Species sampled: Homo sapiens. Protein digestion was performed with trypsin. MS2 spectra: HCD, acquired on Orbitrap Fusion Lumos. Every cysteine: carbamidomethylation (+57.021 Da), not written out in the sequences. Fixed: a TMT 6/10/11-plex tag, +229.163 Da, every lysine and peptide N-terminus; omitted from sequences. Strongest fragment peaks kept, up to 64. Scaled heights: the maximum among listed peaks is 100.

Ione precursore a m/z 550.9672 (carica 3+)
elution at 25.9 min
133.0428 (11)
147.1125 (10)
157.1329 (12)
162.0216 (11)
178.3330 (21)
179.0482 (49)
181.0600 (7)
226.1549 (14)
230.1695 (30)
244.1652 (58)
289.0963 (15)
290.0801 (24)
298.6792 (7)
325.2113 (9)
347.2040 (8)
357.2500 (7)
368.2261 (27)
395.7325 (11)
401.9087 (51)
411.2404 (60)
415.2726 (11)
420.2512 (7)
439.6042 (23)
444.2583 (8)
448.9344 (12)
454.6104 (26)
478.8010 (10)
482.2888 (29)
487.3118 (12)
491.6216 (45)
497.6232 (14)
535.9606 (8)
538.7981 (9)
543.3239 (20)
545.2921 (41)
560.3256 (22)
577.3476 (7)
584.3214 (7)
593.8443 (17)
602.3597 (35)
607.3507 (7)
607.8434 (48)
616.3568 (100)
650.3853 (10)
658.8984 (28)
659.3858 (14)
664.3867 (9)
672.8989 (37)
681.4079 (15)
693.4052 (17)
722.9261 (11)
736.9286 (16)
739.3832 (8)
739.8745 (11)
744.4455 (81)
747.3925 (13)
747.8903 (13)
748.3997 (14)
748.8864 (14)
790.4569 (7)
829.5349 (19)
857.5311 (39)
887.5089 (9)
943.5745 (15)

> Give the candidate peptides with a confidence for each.
- RTKEEELQC (0.95)

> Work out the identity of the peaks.
- y1, 179.0482
- b2(2+), 244.1652
- b6(2+), 616.3568
- b7(2+), 672.8989
- b8(2+), 736.9286
- y2-H2O, 289.0963
- y2-NH3, 290.0801
- b4-NH3(2+), 478.8010
- b5-NH3(2+), 543.3239
- b6-H2O(2+), 607.3507
- b6-NH3(2+), 607.8434
- b7-NH3(2+), 664.3867
- precursor-NH3(3+), 545.2921
- immonium C(cam), 133.0428
- cleaved tag, 230.1695